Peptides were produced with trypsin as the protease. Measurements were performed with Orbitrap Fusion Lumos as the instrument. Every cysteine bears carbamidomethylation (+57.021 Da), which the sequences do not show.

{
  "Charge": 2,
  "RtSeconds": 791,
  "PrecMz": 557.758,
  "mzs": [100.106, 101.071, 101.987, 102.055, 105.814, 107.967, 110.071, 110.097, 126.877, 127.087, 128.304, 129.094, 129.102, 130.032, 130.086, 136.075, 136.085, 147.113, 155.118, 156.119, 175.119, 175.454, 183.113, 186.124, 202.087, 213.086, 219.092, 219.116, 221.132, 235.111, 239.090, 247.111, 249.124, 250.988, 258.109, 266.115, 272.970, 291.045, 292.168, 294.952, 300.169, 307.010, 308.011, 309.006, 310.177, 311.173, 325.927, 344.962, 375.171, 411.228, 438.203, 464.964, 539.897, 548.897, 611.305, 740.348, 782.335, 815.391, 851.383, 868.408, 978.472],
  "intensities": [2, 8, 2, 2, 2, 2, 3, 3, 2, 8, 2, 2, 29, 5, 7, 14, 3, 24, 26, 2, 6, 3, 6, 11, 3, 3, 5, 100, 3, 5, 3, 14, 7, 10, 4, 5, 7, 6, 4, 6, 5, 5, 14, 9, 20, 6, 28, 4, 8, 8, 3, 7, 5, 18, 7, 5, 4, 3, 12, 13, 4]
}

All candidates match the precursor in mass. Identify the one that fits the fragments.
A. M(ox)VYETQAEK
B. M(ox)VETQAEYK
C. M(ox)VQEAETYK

C, that is, M(ox)VQEAETYK. Matched fragment ions of the b and y series: 3 for A, 4 for B and 8 for C.

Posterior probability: 0.99
Fragment ions:
101.071  imm. Q
102.055  imm. E
129.102  y1-H2O
130.086  y1-NH3
136.075  imm. Y
147.113  y1
183.113  b2-CH4SO
219.116  a2
247.111  b2
258.109  internal QE
292.168  y2-H2O
310.177  y2
311.173  b3-CH4SO
375.171  b3
411.228  y3
611.305  y5
740.348  y6
851.383  y7-NH3
868.408  y7